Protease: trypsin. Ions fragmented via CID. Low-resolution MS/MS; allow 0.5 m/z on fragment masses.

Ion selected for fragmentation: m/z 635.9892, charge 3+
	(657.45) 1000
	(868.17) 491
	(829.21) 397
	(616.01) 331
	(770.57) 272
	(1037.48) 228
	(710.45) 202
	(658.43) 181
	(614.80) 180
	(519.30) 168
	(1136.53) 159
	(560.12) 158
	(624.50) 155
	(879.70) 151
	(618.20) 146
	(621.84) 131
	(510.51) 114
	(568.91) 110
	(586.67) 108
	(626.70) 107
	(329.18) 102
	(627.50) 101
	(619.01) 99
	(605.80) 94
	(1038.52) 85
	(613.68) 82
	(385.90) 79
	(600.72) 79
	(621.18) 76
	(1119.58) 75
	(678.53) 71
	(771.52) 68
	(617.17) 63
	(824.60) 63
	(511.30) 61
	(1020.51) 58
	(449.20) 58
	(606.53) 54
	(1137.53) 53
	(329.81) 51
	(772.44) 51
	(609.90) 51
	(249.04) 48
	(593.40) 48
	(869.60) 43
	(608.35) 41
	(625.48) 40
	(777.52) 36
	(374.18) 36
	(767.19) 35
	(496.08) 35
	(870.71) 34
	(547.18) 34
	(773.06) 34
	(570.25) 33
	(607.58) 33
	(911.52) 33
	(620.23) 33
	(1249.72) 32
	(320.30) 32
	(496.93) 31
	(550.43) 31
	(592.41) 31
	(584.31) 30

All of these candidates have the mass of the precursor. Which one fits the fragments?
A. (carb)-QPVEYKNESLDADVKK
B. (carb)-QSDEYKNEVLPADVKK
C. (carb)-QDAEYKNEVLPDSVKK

Chosen: B ((carb)-QSDEYKNEVLPADVKK). Matched ions (b and y): 6 for A, 17 for B and 6 for C.

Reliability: fairly confident, 85%
Marked peaks: 657.45 -> y6 | 868.17 -> y15^2 | 770.57 -> y7 | 1037.48 -> b8 | 658.43 -> y6+i | 519.30 -> b8^2 | 1136.53 -> b9 | 510.51 -> b8-H2O^2 | 568.91 -> b9^2 | 329.18 -> y6^2 | 1038.52 -> b8+i | 385.90 -> y7^2 | 771.52 -> y7+i | 824.60 -> y14^2 | 1137.53 -> b9+i | 869.60 -> y8 | 374.18 -> b3 | 1249.72 -> b10